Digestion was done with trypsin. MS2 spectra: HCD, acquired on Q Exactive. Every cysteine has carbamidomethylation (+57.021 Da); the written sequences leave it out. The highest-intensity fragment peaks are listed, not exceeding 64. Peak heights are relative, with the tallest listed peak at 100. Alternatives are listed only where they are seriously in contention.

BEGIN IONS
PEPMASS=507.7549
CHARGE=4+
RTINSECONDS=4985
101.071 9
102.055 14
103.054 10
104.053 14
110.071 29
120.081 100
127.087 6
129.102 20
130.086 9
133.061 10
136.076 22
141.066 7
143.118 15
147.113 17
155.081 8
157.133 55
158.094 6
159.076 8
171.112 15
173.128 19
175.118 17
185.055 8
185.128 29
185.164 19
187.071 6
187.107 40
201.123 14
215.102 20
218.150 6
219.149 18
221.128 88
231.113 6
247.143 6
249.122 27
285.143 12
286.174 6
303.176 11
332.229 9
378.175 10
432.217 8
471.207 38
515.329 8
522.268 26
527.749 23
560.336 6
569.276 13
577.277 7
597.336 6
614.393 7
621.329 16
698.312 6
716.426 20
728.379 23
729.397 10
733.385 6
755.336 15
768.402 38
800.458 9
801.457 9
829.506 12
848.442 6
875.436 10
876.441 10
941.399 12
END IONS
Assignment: MTRPIEFVLGEGEHEQR - 99%
Monoisotopic mass: 2026.9895 Da; Precursor mass error: +0.5 ppm; Share of listed intensity explained: 36%; Bonds covered: 10 of 16; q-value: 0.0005; Observed mass: 2026.990 Da
Matched peaks:
  175.118 y1
  303.176 y2
  432.217 y3
  569.276 y4
  285.143 y4(2+)
  698.312 y5
  755.336 y6
  378.175 y6(2+)
  941.399 y8
  471.207 y8(2+)
  527.749 y9(2+)
  577.277 y10(2+)
  728.379 b6
  875.436 b7
  158.094 y1-NH3
  101.071 imm. Q
  102.055 imm. E
  104.053 imm. M
  110.071 imm. H
  120.081 imm. F
  876.441 b7+i